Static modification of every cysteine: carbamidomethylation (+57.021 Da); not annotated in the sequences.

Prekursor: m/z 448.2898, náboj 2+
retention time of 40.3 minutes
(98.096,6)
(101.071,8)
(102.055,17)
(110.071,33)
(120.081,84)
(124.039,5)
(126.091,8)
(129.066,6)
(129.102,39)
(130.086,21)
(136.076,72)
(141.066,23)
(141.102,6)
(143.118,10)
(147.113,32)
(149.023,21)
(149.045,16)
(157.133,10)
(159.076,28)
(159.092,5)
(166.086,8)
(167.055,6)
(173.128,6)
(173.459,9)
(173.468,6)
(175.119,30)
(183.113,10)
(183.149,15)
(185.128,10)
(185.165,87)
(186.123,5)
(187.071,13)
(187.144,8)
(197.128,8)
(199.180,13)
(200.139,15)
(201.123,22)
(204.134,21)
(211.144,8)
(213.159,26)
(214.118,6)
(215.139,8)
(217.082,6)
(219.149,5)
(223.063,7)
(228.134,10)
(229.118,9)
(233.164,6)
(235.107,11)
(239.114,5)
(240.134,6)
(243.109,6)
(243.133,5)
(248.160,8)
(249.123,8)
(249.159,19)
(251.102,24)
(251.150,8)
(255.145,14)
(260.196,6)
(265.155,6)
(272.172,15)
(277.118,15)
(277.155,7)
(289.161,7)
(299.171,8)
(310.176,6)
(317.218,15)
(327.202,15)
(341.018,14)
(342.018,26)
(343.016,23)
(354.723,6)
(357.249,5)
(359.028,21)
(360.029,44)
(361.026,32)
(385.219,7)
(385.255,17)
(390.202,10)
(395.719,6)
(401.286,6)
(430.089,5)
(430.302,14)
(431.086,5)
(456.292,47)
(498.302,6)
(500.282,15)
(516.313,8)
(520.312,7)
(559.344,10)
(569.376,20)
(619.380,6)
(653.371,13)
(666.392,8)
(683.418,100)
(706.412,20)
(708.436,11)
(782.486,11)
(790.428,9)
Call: LVNLALPR, probability 0.99
Calculated monoisotopic mass: 894.5651 Da; Precursor error: -0.0 ppm; Matched intensity: 26%; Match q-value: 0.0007; Order not shown by the fragments: none
Fragment ions:
683.418 y6+
185.165 a2+
456.292 y4+
175.119 y1+
213.159 b2+
569.376 y5+
385.255 y3+
327.202 b3+
272.172 y2+
255.145 y2-NH3+
782.486 y7+
666.392 y6-NH3+
299.171 internal-NLA
310.176 b3-NH3+

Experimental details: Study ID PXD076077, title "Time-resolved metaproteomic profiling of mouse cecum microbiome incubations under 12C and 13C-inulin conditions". Proteins were subjected to digestion with trypsin. For these measurements the instrument was Orbitrap Fusion and fragmentation was done by HCD.